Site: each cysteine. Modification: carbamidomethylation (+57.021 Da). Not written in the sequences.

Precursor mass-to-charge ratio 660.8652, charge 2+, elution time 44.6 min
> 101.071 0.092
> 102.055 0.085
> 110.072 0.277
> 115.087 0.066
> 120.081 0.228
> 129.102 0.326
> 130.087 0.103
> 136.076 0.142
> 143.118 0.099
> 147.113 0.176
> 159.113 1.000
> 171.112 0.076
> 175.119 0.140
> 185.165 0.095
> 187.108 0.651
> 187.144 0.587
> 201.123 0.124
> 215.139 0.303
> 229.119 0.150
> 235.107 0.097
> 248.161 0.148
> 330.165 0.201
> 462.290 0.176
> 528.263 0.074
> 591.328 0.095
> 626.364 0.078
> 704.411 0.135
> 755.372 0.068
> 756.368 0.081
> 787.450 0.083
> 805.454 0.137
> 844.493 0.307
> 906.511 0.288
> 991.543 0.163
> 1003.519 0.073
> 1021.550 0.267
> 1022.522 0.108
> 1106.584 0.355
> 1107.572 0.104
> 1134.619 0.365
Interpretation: SVLDTTIETITK (99%)
Modified residues: none
Chemical formula: C57H101N13O22
Intensity explained: 67%
From protein: Chain length determinant protein (ANACAC_00211, B0M9A9)
Position in protein: 135-146
Measured neutral mass: 1319.716 Da
Order not shown by the fragments: S1-V2, T9-I10
What each peak is: 147.113 is y1+, 248.161 is y2+, 462.290 is y4+, 591.328 is y5+, 704.411 is y6+, 805.454 is y7+, 906.511 is y8+, 1021.550 is y9+, 1134.619 is y10+, 187.108 is b2+, 129.102 is y1-H2O+, 130.087 is y1-NH3+, 787.450 is y7-H2O+, 1003.519 is y9-H2O+, 159.113 is a2+, 187.144 is int TI-CO, 201.123 is int LD-CO, 215.139 is int TI, 229.119 is int LD, 330.165 is int LDT, 102.055 is Imm-E

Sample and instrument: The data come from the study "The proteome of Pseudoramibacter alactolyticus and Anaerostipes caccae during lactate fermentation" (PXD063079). Organisms in this study: Anaerostipes caccae and Pseudoramibacter alactolyticus. Sample conditions: material: cells; time: mid-exponential phase. Digestion of the proteins employed trypsin. Spectra were acquired by HCD fragmentation; the instrument was Q Exactive.